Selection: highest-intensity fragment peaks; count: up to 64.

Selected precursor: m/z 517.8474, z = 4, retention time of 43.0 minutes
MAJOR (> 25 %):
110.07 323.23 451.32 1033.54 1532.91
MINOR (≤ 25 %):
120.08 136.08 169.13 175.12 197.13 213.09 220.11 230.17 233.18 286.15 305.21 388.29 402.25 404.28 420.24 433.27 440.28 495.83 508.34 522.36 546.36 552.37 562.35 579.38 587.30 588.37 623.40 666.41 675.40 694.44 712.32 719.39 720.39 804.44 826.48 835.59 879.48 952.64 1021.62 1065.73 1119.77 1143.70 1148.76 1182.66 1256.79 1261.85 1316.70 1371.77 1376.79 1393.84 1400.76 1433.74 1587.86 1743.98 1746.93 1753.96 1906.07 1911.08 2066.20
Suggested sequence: SK(tmtpro)K(tmtpro)PVIIAATK(tmtpro) [99%]
Modifications: a TMTpro tag on K2, a TMTpro tag on K3 and a TMTpro tag on K11
Share of listed intensity explained: 19%
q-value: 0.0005
Stretches of unproven order: S1-K3, P4-V5
Fragment assignments:
451.32: y1
552.37: y2
623.40: y3
694.44: y4
952.64: b3
1148.76: b5
1261.85: b6
305.21: whole tag

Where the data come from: The sample derives from Rattus norvegicus. Young adult (8 weeks) and aged (70 weeks) rats received ethanol or water by gavage every other day ten times, then were tested for spatial memory and behavioral flexibility. Hippocampal proteomes and phosphoproteomes were compared between ethanol- and water-treated rats within each age group using TMTpro multiplexing, with one plex per age group fractionated into many runs. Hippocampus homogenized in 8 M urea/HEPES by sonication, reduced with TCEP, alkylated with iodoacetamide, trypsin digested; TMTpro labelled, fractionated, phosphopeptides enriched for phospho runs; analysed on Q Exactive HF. Sample conditions: material: hippocampus; time: young adult (8 weeks old at start); tmt mix: ethanol gavage and water gavage rats; fraction: 20. Protein cleavage by trypsin. Analysis was carried out on Q Exactive HF.